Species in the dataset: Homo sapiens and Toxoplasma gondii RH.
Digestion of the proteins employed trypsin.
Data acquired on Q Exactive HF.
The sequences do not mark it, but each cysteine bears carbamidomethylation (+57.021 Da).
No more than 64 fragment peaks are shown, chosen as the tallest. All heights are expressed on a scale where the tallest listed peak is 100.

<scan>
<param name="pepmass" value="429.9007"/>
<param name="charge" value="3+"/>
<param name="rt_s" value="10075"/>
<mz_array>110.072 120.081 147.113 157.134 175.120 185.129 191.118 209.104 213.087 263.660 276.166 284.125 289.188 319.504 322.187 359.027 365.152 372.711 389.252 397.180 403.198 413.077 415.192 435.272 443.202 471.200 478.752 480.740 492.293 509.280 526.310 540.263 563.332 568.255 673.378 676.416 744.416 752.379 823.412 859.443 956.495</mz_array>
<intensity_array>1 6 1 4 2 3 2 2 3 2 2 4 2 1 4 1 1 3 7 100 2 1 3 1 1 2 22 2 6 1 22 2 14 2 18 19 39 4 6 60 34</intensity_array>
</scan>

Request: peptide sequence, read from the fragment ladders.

The precursor m/z of 429.9007 at charge 3+ translates to a neutral mass of 1286.680 Da.

y ions: C-terminus first, starting mass water plus a proton (19.018):
y1 175.120: +156.102 = R
y2 276.166: +101.046 = T
y3 389.252: +113.086 = L/I
y4 526.310: +137.058 = H
y5 673.378: +147.068 = F
y6 744.416: +71.038 = A
y7 859.443: +115.027 = D
y8 956.495: +97.052 = P
From the final y ion to the full peptide (MH+): 331.19 = residues not identified by this step

What the steps support is <gap 331.19>PDAFHLTR; they leave the rest open. I and L are not distinguished.

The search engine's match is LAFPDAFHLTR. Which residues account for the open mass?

331.19 = LAF (calculated 331.190)
The peptide's calculated mass is 1286.677 Da.

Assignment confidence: 99%
Peak assignments: 859.443 = y7, 744.416 = y6, 956.495 = y8, 478.752 = y8++, 526.310 = y4, 673.378 = y5, 389.252 = y3, 120.081 = Imm-F, 157.134 = a2, 284.125 = internal PDA, 185.129 = b2, 372.711 = y6++, 213.087 = internal PD, 263.660 = y4++, 276.166 = y2, 568.255 = internal PDAFH, 471.200 = internal DAFH, 175.120 = y1, 319.504 = y8+++, 110.072 = Imm-H, 509.280 = y4-NH3
Likely co-fragmented peptide: AHLLADMAHISGLVAAK, charge 4, m/z 430.24; its peaks: 147.113 = y1, 209.104 = b2, 289.188 = y3, 322.187 = b3, 435.272 = b4, 752.379 = b7, 823.412 = b8